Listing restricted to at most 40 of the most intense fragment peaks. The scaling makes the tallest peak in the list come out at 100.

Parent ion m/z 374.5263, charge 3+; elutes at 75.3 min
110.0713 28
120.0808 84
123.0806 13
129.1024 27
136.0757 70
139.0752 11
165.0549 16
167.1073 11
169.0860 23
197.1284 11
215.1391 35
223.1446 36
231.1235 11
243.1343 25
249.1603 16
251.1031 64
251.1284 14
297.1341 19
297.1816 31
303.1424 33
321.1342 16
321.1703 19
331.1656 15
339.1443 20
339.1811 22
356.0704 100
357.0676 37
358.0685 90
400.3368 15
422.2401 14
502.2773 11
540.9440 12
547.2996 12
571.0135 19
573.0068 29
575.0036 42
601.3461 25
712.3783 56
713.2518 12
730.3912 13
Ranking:
1. DYLEVAKHF (very strong)
Error: +1.6 ppm
Protein's organism: Homo sapiens
Fragment annotation: Imm-H at 110.0713 | Imm-F at 120.0808 | Imm-Y at 136.0757 | a2 at 251.1031 | y2 at 303.1424 | y7++ at 422.2401 | y4 at 502.2773 | y5 at 601.3461 | y6-H2O at 712.3783 | y6 at 730.3912

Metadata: Taxon: Homo sapiens. The sample: material: primary tumor tissue (colon); clinical group: colorectal adenocarcinoma; extract: HLA class I peptides (W6/32 immunoprecipitation). Which protease was used? None; the peptides were measured undigested. Instrument of acquisition: Orbitrap Ascend.